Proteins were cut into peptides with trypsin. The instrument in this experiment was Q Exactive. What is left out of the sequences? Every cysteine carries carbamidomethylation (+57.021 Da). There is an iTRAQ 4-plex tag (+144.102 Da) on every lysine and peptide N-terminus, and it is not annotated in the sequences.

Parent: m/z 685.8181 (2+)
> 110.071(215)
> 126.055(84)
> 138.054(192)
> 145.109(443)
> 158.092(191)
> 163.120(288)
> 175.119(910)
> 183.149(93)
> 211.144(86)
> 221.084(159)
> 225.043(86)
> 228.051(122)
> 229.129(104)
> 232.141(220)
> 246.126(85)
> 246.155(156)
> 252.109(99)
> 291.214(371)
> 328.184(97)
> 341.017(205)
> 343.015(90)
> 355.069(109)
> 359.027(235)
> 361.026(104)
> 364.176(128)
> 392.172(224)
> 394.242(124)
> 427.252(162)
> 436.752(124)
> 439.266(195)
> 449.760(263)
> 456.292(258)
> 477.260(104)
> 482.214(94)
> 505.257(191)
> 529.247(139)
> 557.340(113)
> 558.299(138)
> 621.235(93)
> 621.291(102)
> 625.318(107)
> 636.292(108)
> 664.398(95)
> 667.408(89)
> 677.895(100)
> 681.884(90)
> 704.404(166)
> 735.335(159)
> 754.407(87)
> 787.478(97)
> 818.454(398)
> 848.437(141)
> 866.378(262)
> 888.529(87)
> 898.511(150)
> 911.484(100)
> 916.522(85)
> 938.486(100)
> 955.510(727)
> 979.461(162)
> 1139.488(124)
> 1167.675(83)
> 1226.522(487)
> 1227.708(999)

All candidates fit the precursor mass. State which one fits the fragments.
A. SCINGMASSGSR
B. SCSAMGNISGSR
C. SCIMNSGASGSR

C = SCIMNSGASGSR. Series b and y, matched ions: 7 for A, 5 for B and 10 for C.

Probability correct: 99%
Peak labels: y1 175.119, tag ion 145.109, y9 866.378, b2 392.172, b1 232.141, y1-NH3 158.092, b3 505.257, y10 979.461, y8 735.335, a2 364.176, y11 1139.488, b4 636.292, a3 477.260, y7 621.291